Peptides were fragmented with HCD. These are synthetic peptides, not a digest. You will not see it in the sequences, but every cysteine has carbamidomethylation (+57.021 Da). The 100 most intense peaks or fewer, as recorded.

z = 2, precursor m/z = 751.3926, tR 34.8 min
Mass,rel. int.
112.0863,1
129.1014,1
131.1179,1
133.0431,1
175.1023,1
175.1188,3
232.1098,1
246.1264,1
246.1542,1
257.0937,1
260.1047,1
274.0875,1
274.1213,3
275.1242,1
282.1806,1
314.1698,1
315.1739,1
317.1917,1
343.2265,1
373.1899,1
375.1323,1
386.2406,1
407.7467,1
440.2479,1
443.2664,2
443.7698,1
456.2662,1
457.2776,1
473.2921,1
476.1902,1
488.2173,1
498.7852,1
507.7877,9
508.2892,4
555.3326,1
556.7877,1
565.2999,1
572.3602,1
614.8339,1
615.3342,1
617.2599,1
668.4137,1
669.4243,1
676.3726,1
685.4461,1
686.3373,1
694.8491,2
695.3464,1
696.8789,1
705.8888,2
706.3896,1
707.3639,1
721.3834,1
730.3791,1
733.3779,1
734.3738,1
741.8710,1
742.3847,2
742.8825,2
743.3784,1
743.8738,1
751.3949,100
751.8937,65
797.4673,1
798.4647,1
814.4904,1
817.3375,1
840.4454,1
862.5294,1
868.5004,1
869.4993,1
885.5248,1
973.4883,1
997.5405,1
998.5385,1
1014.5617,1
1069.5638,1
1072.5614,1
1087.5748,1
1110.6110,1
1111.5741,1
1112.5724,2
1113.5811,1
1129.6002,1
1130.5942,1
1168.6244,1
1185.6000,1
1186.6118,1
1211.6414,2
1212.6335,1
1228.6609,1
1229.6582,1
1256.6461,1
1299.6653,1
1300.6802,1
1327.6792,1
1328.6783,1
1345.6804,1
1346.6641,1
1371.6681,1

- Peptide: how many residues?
  Residues: 13.

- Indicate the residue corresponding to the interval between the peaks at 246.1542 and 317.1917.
  Spacing 71.0375 -> alanine (A), residue mass 71.0371.

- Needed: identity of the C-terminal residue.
  Arginine (R).

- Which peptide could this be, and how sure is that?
  LCVDEAELVRAAR, confident

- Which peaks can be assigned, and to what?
  112.0863 imm. R-NH3 | 133.0431 imm. C(cam) | 175.1188 y1+ | 232.1098 int. CV-CO | 246.1264 a2+ | 246.1542 y2+ | 260.1047 int. CV | 274.1213 b2+ | 275.1242 b2+ isotope | 314.1698 int. AEL | 317.1917 y3+ | 343.2265 y6++ | 373.1899 b3+ | 375.1323 int. CVD | 407.7467 y7++ | 443.2664 y8++ | 443.7698 y8++ isotope | 456.2662 y4-NH3+ | 473.2921 y4+ | 488.2173 b4+ | 498.7852 y9-H2O++ | 507.7877 y9++ | 508.2892 y9++ isotope | 555.3326 y5-NH3+ | 556.7877 y10-NH3++ | 565.2999 y10++ | 572.3602 y5+ | 614.8339 y11++ | 615.3342 y11++ isotope | 617.2599 b5+ | 668.4137 y6-NH3+ | 685.4461 y6+ | 686.3373 y12-NH3++ | 694.8491 y12++ | 695.3464 y12++ isotope | 742.3847 parent-H2O++ | 742.8825 parent-NH3++ | 743.3784 parent-NH3++ isotope | 743.8738 parent-NH3++ 2nd isotope | 751.3949 parent++ | 751.8937 parent++ isotope | 797.4673 y7-NH3+ | 798.4647 y7-NH3+ isotope | 814.4904 y7+ | 817.3375 b7+ | 868.5004 y8-NH3+ | 869.4993 y8-NH3+ isotope | 885.5248 y8+ | 997.5405 y9-NH3+ | 998.5385 y9-NH3+ isotope | 1014.5617 y9+ | 1111.5741 y10-H2O+ | 1112.5724 y10-NH3+ | 1113.5811 y10-NH3+ isotope | 1129.6002 y10+ | 1130.5942 y10+ isotope | 1185.6000 b10+ | 1186.6118 b10+ isotope | 1211.6414 y11-NH3+ | 1228.6609 y11+ | 1229.6582 y11+ isotope | 1371.6681 y12-NH3+

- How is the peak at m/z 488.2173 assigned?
  What appears at m/z 488.2173 is b4+, namely the first 4 residues (LCVD), charge 1+.